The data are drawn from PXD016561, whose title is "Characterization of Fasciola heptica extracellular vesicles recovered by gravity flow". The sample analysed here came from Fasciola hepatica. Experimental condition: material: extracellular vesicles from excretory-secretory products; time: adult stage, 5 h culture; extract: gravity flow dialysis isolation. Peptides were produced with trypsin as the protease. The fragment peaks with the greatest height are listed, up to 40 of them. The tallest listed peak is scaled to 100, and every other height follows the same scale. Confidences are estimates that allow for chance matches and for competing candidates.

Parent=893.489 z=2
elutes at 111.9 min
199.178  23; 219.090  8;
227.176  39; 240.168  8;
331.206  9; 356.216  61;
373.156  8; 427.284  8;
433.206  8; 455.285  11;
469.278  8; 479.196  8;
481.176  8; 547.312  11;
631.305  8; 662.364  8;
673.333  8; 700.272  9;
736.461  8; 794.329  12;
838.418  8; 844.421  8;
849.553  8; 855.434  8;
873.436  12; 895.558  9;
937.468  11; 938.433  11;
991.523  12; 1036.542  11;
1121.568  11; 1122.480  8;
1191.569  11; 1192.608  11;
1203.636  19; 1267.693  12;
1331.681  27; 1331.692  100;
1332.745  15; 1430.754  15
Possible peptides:
1. LIEVPIAIGM(ox)ADGETIK	0.90
Formula: C79H136N18O26S
Matched intensity: 52%
From protein: DnaJ like protein subfamily A member 1 (D915_004076, A0A2H1CGR4)
Organism: Fasciola hepatica
Fragment assignments:
- 199.18: a(2)
- 227.18: b(2)
- 356.22: b(3)
- 455.29: b(4)
- 547.31: y(5)
- 736.46: b(7)
- 849.55: b(8)
- 873.44: y(9)-CH4SO
- 1121.57: y(11)
- 1267.69: y(13)-CH4SO
- 1331.69: y(13)
- 1430.75: y(14)